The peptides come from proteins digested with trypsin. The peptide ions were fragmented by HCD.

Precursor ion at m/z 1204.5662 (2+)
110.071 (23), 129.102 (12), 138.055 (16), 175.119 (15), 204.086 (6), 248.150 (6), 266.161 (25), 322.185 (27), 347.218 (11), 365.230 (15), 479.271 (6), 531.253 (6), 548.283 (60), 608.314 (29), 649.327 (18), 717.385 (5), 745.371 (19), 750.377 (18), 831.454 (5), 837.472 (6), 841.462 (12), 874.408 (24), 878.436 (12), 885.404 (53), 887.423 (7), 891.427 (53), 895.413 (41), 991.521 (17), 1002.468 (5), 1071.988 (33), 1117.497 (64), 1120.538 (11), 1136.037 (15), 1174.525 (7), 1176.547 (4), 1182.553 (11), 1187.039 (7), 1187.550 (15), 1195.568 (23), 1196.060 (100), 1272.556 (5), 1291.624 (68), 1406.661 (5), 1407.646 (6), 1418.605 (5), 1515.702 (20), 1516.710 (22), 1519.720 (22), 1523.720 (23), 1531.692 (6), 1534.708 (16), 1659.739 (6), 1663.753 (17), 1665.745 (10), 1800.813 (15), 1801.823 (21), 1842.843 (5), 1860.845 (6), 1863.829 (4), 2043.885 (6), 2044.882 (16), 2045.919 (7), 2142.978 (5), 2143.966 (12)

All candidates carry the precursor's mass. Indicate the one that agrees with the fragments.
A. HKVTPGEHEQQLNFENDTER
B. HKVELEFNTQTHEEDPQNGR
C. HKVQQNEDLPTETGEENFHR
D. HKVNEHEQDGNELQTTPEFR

Answer: D

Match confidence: firm
Annotated peaks:
ion	m/z
immonium H	110.07
y1	175.12
b2-H2O	248.15
b2	266.16
y2	322.19
b3-H2O	347.22
b3	365.23
b4	479.27
y4-NH3	531.25
y4	548.28
b5	608.31
y5	649.33
b6	745.37
y6	750.38
b7	874.41
y7	878.44
y8	991.52
b8	1002.47
y18 2+	1071.99
b9	1117.50
y19 2+	1136.04
b10	1174.53
prec-H2O 2+	1195.57
prec-NH3 2+	1196.06
y11	1291.62
y12	1406.66
y13-H2O	1516.71
y13	1534.71
y14	1663.75
y15	1800.81
y15 M+1	1801.82
b16-H2O	1842.84
b16	1860.85
y17	2043.89
y18	2142.98